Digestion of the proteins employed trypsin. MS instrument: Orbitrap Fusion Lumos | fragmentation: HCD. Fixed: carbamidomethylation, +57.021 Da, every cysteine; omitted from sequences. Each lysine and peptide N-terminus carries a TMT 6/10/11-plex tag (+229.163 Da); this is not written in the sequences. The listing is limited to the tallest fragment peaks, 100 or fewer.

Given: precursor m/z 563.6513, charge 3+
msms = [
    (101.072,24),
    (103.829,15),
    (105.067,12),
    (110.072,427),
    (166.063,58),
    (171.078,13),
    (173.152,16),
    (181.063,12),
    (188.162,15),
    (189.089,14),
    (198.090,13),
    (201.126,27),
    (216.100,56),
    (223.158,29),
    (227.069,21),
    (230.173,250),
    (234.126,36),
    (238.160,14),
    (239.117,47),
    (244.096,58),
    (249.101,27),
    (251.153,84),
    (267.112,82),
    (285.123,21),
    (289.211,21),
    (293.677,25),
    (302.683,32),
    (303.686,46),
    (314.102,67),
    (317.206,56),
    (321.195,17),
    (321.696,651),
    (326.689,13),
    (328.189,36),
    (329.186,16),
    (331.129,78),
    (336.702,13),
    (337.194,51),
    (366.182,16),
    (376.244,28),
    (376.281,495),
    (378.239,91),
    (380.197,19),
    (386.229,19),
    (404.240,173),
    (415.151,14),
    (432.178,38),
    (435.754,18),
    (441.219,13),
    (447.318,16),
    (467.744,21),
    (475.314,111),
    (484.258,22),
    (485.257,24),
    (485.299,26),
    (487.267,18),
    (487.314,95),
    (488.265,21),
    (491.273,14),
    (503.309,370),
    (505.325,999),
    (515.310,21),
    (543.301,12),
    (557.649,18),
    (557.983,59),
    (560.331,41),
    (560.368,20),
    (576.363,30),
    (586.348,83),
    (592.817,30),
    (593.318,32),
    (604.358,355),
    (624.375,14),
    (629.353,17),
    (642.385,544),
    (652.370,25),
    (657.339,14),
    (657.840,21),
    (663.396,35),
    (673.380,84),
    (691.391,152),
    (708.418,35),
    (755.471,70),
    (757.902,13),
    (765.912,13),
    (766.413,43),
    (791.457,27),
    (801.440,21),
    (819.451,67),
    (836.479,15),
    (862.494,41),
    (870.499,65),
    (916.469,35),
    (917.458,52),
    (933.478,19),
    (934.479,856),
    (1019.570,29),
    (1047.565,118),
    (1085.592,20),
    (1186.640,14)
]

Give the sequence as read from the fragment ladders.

In neutral form, the 3+ precursor at m/z 563.6513 has a mass of 1687.932 Da.

Series: y; read from: C-terminus; start: water plus a proton (19.018):
y1 376.281: +357.263 = K(+229.16)
y2 505.325: +129.044 = E
y3 642.385: +137.060 = H
y4 755.471: +113.086 = L/I
y5 870.499: +115.028 = D
y7 1085.592: +215.093 = a mass that would fit N + T, or Q + S
y8 1186.640: +101.048 = T
Remainder from the last y ion to MH+: 502.30 = residues left unassigned

From the N-terminus, the b series, with one proton (1.007) as its origin:
b1 317.206: +316.199 = S with the terminal +229.16
b2 404.240: +87.034 = S
b3 503.309: +99.069 = V
b4 604.358: +101.049 = T
b5 691.391: +87.033 = S
b6 819.451: +128.060 = Q
b7 934.479: +115.028 = D
b8 1047.565: +113.086 = L/I
What is left from the last b ion to MH+ less water: 623.36 = residues left unassigned

Matched peptide: SSVTSQDIHEK. Calculated mass: 1687.915 Da. Caveat: nothing in these steps tells L from I.

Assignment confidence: 99%
Peak labels:
376.281	y1 +K
505.325	y2 +E
642.385	y3 +H
321.696	y3^2+
755.471	y4 +I
378.239	y4^2+
870.499	y5 +D
435.754	y5^2+
1085.592	y7 +SQ
543.301	y7^2+
1186.640	y8 +T
317.206	b1 +S
404.240	b2 +S
503.309	b3 +V
604.358	b4 +T
691.391	b5 +S
819.451	b6 +Q
934.479	b7 +D
1047.565	b8 +I
592.817	b9^2+ +H
657.339	b10^2+ +E
487.314	y2-H2O
624.375	y3-H2O
491.273	y6-NH3^2+
386.229	b2-H2O
485.299	b3-H2O
586.348	b4-H2O
673.380	b5-H2O
801.440	b6-H2O
916.469	b7-H2O
917.458	b7-NH3
289.211	a1
376.244	a2
475.314	a3
576.363	a4
663.396	a5
791.457	a6
1019.570	a8
557.649	precursor-H2O^3+
557.983	precursor-NH3^3+
171.078	internal-TS-H2O
189.089	internal-TS
198.090	internal-SQ-H2O
201.126	internal-VT
216.100	internal-SQ
223.158	internal-IH-CO
239.117	internal-HE-CO
244.096	internal-QD
249.101	internal-HE-H2O
251.153	internal-IH
267.112	internal-HE
331.129	internal-SQD
366.182	internal-DIH
380.197	internal-IHE
432.178	internal-TSQD
101.072	immonium Q
110.072	immonium H
230.173	whole tag
593.318	b9^2+ 13C
657.840	b10^2+ 13C